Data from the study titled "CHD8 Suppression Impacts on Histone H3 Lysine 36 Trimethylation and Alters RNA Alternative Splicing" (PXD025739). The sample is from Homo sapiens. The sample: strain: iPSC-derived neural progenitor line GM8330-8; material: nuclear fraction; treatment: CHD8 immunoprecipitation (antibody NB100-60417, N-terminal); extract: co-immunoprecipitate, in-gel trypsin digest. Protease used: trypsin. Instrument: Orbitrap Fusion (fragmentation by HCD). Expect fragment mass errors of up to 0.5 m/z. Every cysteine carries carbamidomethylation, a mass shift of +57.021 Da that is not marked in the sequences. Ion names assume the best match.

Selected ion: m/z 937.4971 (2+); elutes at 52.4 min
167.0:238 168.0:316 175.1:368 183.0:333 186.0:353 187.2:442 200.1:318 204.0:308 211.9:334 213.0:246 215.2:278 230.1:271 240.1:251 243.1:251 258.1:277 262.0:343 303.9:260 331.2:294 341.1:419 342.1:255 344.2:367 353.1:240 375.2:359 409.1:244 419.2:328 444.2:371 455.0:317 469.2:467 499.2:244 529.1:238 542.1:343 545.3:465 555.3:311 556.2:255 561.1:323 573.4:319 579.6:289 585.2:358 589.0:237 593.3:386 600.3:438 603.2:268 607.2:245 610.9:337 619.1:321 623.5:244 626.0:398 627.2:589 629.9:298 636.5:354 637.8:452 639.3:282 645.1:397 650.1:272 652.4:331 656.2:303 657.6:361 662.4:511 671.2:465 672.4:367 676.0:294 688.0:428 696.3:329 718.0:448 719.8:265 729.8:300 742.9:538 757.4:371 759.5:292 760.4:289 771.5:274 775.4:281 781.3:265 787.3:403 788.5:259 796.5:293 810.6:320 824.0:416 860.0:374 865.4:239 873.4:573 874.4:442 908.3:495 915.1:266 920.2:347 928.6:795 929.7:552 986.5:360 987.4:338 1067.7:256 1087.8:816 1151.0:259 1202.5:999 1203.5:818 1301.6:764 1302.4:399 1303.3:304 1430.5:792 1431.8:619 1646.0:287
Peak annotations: 1202.5: y11, 1203.5: y11 iso1, 928.6: precursor-H2O++, 1430.5: y13, 1301.6: y12, 873.4: y8, 787.3: b7, 444.2: b4, 175.1: y1, 986.5: y9, 375.2: y3, 555.3: b5-H2O, 331.2: b3, 230.1: b2, 303.9: y2, 788.5: b7 iso1
Rank 1: KTTLQ(+0.98)VDTLNAELAAER
Chance of being right: 99%
Other possibilities: nothing close
Mods: deamidation on Q5
Cleavages seen: 11 of 16
Precursor neutral mass: 1872.980 Da
Residues whose order the peaks leave open: K1-T2, N10-A14